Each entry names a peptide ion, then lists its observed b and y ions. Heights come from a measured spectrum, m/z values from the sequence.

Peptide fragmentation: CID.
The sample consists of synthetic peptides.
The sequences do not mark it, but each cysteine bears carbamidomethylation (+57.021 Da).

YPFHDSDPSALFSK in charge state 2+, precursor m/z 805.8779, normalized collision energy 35
m/z 234.145 I 20 (y(2))
m/z 261.123 I 20 (b(2))
m/z 381.213 I 90 (y(3))
m/z 408.192 I 40 (b(3))
m/z 476.243 I 20 (y(9)^2)
m/z 480.198 I 30 (b(8)^2)
m/z 494.297 I 40 (y(4))
m/z 533.756 I 20 (y(10)^2)
m/z 545.251 I 80 (b(4))
m/z 559.233 I 20 (b(10)^2)
m/z 565.334 I 30 (y(5))
m/z 602.286 I 410 (y(11)^2)
m/z 615.775 I 40 (b(11)^2)
m/z 660.278 I 110 (b(5))
m/z 675.820 I 190 (y(12)^2)
m/z 689.309 I 30 (b(12)^2)
m/z 724.346 I 240 (y(13)^2)
m/z 732.825 I 30 (b(13)^2)
m/z 747.310 I 30 (b(6))
m/z 749.419 I 999 (y(7))
m/z 862.337 I 719 (b(7))
m/z 864.446 I 40 (y(8))
m/z 951.478 I 170 (y(9))
m/z 1046.421 I 10 (b(9))
m/z 1066.505 I 290 (y(10))
m/z 1117.458 I 100 (b(10))
m/z 1203.564 I 250 (y(11))
m/z 1230.543 I 130 (b(11))
m/z 1350.632 I 120 (y(12))
m/z 1377.611 I 130 (b(12))
m/z 1464.643 I 130 (b(13))

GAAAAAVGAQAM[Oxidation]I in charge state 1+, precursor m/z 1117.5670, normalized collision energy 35
m/z 342.177 I 20 (b(5))
m/z 350.174 I 20 (y(3))
m/z 413.214 I 70 (b(6))
m/z 478.233 I 70 (y(4))
m/z 512.283 I 210 (b(7))
m/z 549.270 I 50 (y(5))
m/z 569.304 I 130 (b(8))
m/z 606.292 I 420 (y(6))
m/z 640.341 I 360 (b(9))
m/z 705.360 I 310 (y(7))
m/z 768.400 I 529 (b(10))
m/z 776.397 I 320 (y(8))
m/z 839.437 I 999 (b(11))
m/z 847.434 I 110 (y(9))
m/z 918.471 I 60 (y(10))
m/z 986.472 I 939 (b(12))
m/z 989.508 I 120 (y(11))
m/z 1060.546 I 80 (y(12))

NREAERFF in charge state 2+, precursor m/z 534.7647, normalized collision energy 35
m/z 166.086 I 190 (y(1))
m/z 271.151 I 90 (b(2))
m/z 300.640 I 30 (b(5)^2)
m/z 313.155 I 130 (y(2))
m/z 335.171 I 20 (y(5)^2)
m/z 378.691 I 999 (b(6)^2)
m/z 400.194 I 380 (b(3))
m/z 452.225 I 589 (b(7)^2)
m/z 469.256 I 450 (y(3))
m/z 471.231 I 200 (b(4))
m/z 477.743 I 70 (y(7)^2)
m/z 598.298 I 60 (y(4))
m/z 600.274 I 549 (b(5))
m/z 669.336 I 380 (y(5))
m/z 756.375 I 40 (b(6))
m/z 798.378 I 140 (y(6))
m/z 903.443 I 150 (b(7))

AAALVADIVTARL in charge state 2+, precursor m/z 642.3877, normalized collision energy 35
m/z 288.203 I 30 (y(2))
m/z 327.203 I 30 (b(4))
m/z 359.240 I 30 (y(3))
m/z 426.271 I 60 (b(5))
m/z 460.288 I 100 (y(4))
m/z 497.308 I 30 (b(6))
m/z 559.356 I 60 (y(5))
m/z 571.351 I 20 (y(11)^2)
m/z 576.840 I 999 (b(12)^2)
m/z 606.869 I 40 (y(12)^2)
m/z 612.335 I 40 (b(7))
m/z 672.440 I 20 (y(6))
m/z 725.419 I 50 (b(8))
m/z 787.467 I 50 (y(7))
m/z 824.488 I 100 (b(9))
m/z 858.504 I 90 (y(8))
m/z 925.535 I 40 (b(10))
m/z 957.573 I 40 (y(9))
m/z 996.572 I 30 (b(11))

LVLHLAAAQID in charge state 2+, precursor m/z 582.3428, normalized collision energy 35
m/z 213.160 I 10 (b(2))
m/z 247.129 I 140 (y(2))
m/z 375.187 I 100 (y(3))
m/z 395.253 I 20 (b(8)^2)
m/z 446.225 I 120 (y(4))
m/z 459.282 I 490 (b(9)^2)
m/z 463.303 I 20 (b(4))
m/z 515.824 I 999 (b(10)^2)
m/z 517.262 I 90 (y(5))
m/z 525.801 I 30 (y(10)^2)
m/z 647.424 I 100 (b(6))
m/z 718.461 I 150 (b(7))
m/z 789.498 I 220 (b(8))
m/z 838.442 I 10 (y(8))
m/z 917.557 I 599 (b(9))
m/z 951.526 I 40 (y(9))

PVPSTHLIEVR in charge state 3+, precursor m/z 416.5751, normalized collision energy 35
m/z 197.128 I 90 (b(2))
m/z 274.187 I 30 (y(2))
m/z 310.164 I 10 (b(6)^2)
m/z 366.706 I 10 (b(7)^2)
m/z 487.769 I 10 (b(9)^2)
m/z 516.314 I 20 (y(4))
m/z 526.298 I 999 (y(9)^2)
m/z 575.833 I 10 (y(10)^2)

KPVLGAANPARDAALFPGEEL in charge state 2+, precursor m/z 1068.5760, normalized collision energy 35
m/z 438.307 I 20 (b(4))
m/z 544.261 I 889 (y(5))
m/z 566.366 I 20 (b(6))
m/z 637.403 I 30 (b(7))
m/z 666.873 I 20 (b(14)^2)
m/z 691.330 I 559 (y(6))
m/z 693.357 I 20 (y(13)^2)
m/z 723.415 I 60 (b(15)^2)
m/z 751.446 I 60 (b(8))
m/z 796.949 I 190 (b(16)^2)
m/z 804.414 I 20 (y(7))
m/z 845.475 I 80 (b(17)^2)
m/z 873.986 I 20 (b(18)^2)
m/z 875.451 I 10 (y(8))
m/z 919.536 I 20 (b(10))
m/z 938.507 I 260 (b(19)^2)
m/z 946.488 I 40 (y(9))
m/z 1003.029 I 370 (b(20)^2)
m/z 1004.529 I 70 (y(20)^2)
m/z 1075.637 I 20 (b(11))
m/z 1190.664 I 110 (b(12))
m/z 1217.616 I 20 (y(11))
m/z 1261.701 I 80 (b(13))
m/z 1332.738 I 170 (b(14))
m/z 1385.706 I 110 (y(13))
m/z 1445.822 I 629 (b(15))
m/z 1499.749 I 50 (y(14))
m/z 1570.786 I 30 (y(15))
m/z 1592.891 I 999 (b(16))
m/z 1641.823 I 10 (y(16))
m/z 1698.845 I 30 (y(17))
m/z 1811.929 I 30 (y(18))
m/z 1910.997 I 10 (y(19))

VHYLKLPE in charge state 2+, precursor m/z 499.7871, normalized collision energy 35
m/z 237.135 I 709 (b(2))
m/z 245.113 I 370 (y(2))
m/z 358.197 I 100 (y(3))
m/z 381.723 I 20 (y(6)^2)
m/z 400.198 I 290 (b(3))
m/z 426.261 I 150 (b(7)^2)
m/z 450.253 I 629 (y(7)^2)
m/z 486.292 I 90 (y(4))
m/z 513.282 I 50 (b(4))
m/z 599.376 I 220 (y(5))
m/z 641.377 I 80 (b(5))
m/z 754.461 I 300 (b(6))
m/z 762.440 I 999 (y(6))

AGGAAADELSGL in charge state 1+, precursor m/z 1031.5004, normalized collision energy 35
m/z 328.162 I 20 (b(5))
m/z 399.199 I 50 (b(6))
m/z 514.226 I 170 (b(7))
m/z 518.282 I 20 (y(5))
m/z 633.309 I 80 (y(6))
m/z 643.268 I 290 (b(8))
m/z 704.346 I 120 (y(7))
m/z 756.352 I 999 (b(9))
m/z 775.383 I 120 (y(8))
m/z 843.384 I 819 (b(10))
m/z 846.420 I 50 (y(9))
m/z 900.406 I 480 (b(11))
m/z 903.442 I 160 (y(10))
m/z 960.463 I 30 (y(11))